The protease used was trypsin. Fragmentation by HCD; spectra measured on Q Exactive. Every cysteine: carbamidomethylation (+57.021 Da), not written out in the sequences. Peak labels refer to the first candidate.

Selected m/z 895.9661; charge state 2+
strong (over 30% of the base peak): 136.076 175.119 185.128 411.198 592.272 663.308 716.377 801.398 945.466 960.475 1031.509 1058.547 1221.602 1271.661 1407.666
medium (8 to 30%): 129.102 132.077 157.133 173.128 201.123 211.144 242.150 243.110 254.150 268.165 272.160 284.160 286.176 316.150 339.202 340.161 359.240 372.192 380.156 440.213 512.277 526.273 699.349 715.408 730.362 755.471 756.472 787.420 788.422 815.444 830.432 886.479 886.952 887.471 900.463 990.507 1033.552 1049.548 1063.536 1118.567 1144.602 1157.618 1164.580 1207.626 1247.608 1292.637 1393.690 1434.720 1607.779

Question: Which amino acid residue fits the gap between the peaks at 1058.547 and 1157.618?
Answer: Gap: 99.071 | Match: valine (V) | Residue mass: 99.068

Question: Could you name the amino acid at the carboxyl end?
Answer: Arginine [R].

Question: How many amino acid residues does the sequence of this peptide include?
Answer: It has 17 residues.

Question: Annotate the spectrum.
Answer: 175.119 -> y1 +R, 359.240 -> y3 +AL, 715.408 -> y7, 830.432 -> y8 +D, 945.466 -> y9 +D, 1058.547 -> y10 +L, 1157.618 -> y11 +V, 1271.661 -> y12 +N, 1434.720 -> y13 +Y, 185.128 -> b2 +IA, 286.176 -> b3 +T, 268.165 -> b3-H2O, 339.202 -> b4-H2O, 157.133 -> a2, 136.076 -> immonium Y

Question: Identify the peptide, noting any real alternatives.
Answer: IATAYNVLDDAEGVALR [99%]

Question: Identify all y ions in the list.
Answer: y1, y3, y7, y8, y9, y10, y11, y12 and y13.

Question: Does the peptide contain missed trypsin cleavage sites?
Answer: Zero.